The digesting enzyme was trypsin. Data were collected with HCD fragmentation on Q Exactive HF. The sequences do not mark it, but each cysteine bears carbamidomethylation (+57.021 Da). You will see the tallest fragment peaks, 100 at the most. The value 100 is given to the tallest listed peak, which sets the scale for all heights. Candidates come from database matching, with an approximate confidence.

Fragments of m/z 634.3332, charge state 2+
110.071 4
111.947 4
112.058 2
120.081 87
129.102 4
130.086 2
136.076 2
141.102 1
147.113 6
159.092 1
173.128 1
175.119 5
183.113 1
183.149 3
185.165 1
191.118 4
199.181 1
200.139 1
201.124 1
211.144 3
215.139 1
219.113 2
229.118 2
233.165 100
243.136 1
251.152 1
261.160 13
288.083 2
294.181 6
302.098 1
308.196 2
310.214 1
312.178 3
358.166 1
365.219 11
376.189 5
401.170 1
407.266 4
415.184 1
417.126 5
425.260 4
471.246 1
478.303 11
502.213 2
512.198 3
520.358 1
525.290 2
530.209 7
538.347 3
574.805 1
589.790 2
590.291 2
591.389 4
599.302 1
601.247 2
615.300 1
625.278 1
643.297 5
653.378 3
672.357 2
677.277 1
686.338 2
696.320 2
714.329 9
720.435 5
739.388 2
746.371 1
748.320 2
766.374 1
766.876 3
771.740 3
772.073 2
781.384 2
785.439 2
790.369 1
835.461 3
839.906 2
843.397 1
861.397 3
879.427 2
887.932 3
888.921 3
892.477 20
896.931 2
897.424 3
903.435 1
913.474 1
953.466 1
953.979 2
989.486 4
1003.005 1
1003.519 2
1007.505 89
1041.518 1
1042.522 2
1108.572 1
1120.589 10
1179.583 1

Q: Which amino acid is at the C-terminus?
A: Lysine (K)

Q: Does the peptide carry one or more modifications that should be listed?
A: Modifications to report: none.

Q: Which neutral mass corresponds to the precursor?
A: Applying (m/z − 1.00728) × 2 yields 1266.652 Da.

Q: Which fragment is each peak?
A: 147.11 y1 | 294.18 y2 | 365.22 y3 | 478.30 y4 | 591.39 y5 | 720.44 y6 | 835.46 y7 | 892.48 y8 | 1007.51 y9 | 1120.59 y10 | 261.16 b2 | 376.19 b3 | 677.28 b6 | 790.37 b7 | 129.10 y1-18 | 130.09 y1-17 | 989.49 y9-18 | 233.17 a2 | 201.12 int ID-28 | 215.14 int EI-28 | 229.12 int ID | 243.14 int EI | 288.08 int DGD | 302.10 int GDE | 401.17 int IDGD | 415.18 int GDEI | 417.13 int DGDE | 471.25 int DEIL | 120.08 F immonium

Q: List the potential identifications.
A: FIDGDEILAFK
Estimated probability: 0.99
Further peaks fit a co-eluting peptide: FAPPLVINEQELHECVDIIHR (4+), giving 175.12 y1 | 219.11 b2 | 312.18 y2 | 425.26 y3 | 538.35 y4 | 653.38 y5 | 1041.52 y8